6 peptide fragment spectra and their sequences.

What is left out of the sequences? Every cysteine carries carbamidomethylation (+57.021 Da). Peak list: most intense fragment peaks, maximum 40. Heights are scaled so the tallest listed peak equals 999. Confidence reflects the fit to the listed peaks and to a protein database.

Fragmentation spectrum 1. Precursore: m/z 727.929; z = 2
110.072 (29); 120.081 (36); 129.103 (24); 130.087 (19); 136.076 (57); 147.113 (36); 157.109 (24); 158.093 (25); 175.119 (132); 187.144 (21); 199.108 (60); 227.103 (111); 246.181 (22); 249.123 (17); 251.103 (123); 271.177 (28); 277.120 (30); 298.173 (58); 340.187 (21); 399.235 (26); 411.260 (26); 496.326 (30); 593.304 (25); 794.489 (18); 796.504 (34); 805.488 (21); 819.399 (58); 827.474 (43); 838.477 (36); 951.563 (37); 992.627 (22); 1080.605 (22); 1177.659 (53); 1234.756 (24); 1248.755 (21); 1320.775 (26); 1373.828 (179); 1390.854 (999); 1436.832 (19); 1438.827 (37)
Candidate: RLELM[Oxidation]PILGQLR
Probability correct: 90%
PTMs: oxidation on M5 | Order not fixed by the main ion series: R1-E3, L4-M5, P6-L11
Explained peaks: 175.119 y1 | 796.504 y7 | 271.177 y2-NH3 | 399.235 b3 | 158.093 y1-NH3 | 157.109 y1-H2O | 1234.756 y11-CH4SO | 992.627 y9-CH4SO | 805.488 b7-CH4SO

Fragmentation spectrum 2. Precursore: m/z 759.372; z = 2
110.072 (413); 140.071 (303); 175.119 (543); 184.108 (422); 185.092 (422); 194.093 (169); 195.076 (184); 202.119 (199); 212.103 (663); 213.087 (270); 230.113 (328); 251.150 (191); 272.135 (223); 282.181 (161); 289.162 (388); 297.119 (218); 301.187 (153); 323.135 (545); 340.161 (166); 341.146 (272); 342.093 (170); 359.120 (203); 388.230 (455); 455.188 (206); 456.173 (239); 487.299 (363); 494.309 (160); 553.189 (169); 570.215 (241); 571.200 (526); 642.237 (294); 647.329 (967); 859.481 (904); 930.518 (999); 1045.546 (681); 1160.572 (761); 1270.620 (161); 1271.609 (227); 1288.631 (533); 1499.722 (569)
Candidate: QTQDDAVLCVVNR
Probability correct: 99%
PTMs: only the fixed ones | Order not fixed by the main ion series: Q1-T2, V7-L8
Explained peaks: 930.518 y8 | 647.329 y5 | 859.481 y7 | 1160.572 y10 | 1045.546 y9 | 212.103 b2-H2O | 175.119 y1 | 1288.631 y11 | 571.200 b5-NH3 | 388.230 y3 | 289.162 y2 | 487.299 y4 | 230.113 b2 | 642.237 b6-NH3 | 341.146 b3-NH3 | 213.087 b2-NH3 | 570.215 b5-H2O | 456.173 b4-NH3 | 1271.609 y11-NH3 | 272.135 y2-NH3 | 455.188 b4-H2O | 359.120 QDD internal | 202.119 a2 | 340.161 b3-H2O | 1270.620 y11-H2O

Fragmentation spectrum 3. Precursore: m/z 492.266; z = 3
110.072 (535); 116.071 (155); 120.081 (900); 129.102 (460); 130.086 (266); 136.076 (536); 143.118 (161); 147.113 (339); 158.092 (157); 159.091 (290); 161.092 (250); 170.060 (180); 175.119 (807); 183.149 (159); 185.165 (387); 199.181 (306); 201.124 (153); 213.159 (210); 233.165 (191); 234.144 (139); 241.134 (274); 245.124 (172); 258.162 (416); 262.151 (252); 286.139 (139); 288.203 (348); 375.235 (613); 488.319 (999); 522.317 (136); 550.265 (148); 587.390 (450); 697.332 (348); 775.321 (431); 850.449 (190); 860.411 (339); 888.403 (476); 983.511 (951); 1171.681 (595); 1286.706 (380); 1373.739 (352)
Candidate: TSDERDALVLLSR
Probability correct: 99%
PTMs: none | Organism: Spodoptera frugiperda | Order not fixed by the main ion series: E4-A7
Explained peaks: 488.319 y4 | 175.119 y1 | 375.235 y3 | 1171.681 y10 | 888.403 b8 | 587.390 y5 | 775.321 b7 | 185.165 LV-CO internal | 1286.706 y11 | 1373.739 y12 | 860.411 a8 | 262.151 y2 | 161.092 a2 | 213.159 LV internal | 245.124 y2-NH3 | 158.092 y1-NH3 | 201.124 LS internal

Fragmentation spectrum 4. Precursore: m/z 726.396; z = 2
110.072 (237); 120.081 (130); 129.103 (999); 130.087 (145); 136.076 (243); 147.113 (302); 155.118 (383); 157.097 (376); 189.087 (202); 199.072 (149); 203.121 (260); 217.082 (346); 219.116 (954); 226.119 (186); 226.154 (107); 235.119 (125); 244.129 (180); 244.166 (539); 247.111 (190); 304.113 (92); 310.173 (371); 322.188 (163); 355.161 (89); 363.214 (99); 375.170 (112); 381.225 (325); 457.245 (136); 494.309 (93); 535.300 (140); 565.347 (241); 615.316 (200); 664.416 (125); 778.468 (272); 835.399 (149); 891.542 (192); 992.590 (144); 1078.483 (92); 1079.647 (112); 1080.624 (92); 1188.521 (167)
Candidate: GVSESTLNVALHPK
Probability correct: 99%
PTMs: none | Order not fixed by the main ion series: G1-V2, E4-S5, L7-N8
Explained peaks: 129.103 a2 | 244.166 y2 | 157.097 b2 | 217.082 SE internal | 381.225 y3 | 147.113 y1 | 565.347 y5 | 110.072 imm(H) | 189.087 ST internal | 891.542 y8 | 226.119 b3-H2O | 244.129 b3 | 322.188 ALH internal | 199.072 SE-H2O internal | 130.087 y1-NH3 | 992.590 y9 | 664.416 y6 | 235.119 HP internal | 226.154 y2-H2O | 363.214 y3-H2O | 494.309 y4 | 304.113 SES internal | 355.161 b4-H2O

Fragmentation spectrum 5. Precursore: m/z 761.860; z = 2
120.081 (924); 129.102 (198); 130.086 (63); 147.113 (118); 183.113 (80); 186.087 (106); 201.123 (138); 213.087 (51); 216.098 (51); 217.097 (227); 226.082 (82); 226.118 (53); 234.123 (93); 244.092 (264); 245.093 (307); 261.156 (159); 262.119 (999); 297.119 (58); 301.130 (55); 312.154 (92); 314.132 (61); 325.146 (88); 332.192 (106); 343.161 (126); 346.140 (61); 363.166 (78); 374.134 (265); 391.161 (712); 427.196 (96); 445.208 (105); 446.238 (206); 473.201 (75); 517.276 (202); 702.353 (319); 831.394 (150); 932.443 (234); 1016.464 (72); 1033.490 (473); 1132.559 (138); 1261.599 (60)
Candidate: FNEVTTEGQANANK
Probability correct: 99%
PTMs: none | Organism: Spodoptera frugiperda | Order not fixed by the main ion series: F1-N2, G8-Q9
Explained peaks: 262.119 b2 | 120.081 imm(F) | 391.161 b3 | 1033.490 y10 | 702.353 y7 | 245.093 b2-NH3 | 374.134 b3-NH3 | 244.092 NE internal | 932.443 y9 | 446.238 y4 | 517.276 y5 | 129.102 y1-H2O | 261.156 y2 | 831.394 y8 | 201.123 VT internal | 1132.559 y11 | 343.161 NEV internal | 147.113 y1 | 186.087 GQ internal | 332.192 y3 | 234.123 a2 | 226.082 NE-H2O internal | 183.113 VT-H2O internal | 363.166 a3 | 473.201 b4-NH3 | 1016.464 y10-NH3 | 130.086 y1-NH3 | 1261.599 y12 | 216.098 NE-CO internal

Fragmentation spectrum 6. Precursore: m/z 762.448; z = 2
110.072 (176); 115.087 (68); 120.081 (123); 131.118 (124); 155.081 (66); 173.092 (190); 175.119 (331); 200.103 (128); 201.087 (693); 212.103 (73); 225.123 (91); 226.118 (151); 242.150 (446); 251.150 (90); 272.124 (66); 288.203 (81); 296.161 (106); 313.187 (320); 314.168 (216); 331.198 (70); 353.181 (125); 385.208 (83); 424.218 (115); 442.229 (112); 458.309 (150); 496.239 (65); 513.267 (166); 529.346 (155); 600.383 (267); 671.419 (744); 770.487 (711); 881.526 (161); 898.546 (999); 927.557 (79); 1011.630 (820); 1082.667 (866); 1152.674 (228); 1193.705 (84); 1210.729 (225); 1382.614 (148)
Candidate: AELQALQVAAAGLLR
Probability correct: 99%
PTMs: none | Order not fixed by the main ion series: A1-E2, G12-L13
Explained peaks: 898.546 y9 | 1082.667 y11 | 1011.630 y10 | 671.419 y7 | 770.487 y8 | 201.087 b2 | 242.150 LQ internal | 175.119 y1 | 313.187 LQA internal | 600.383 y6 | 1210.729 y12 | 314.168 b3 | 173.092 a2 | 513.267 b5 | 881.526 y9-NH3 | 529.346 y5 | 458.309 y4 | 200.103 QA internal | 424.218 b4-H2O | 442.229 b4 | 296.161 b3-H2O | 1193.705 y12-NH3 | 288.203 y2 | 496.239 b5-NH3

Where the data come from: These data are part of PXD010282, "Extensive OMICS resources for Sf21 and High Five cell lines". The study's record names Spodoptera frugiperda and Trichoplusia ni. Cleavage enzyme: trypsin. Charge deconvolution was applied to those fragments whose charge was readable.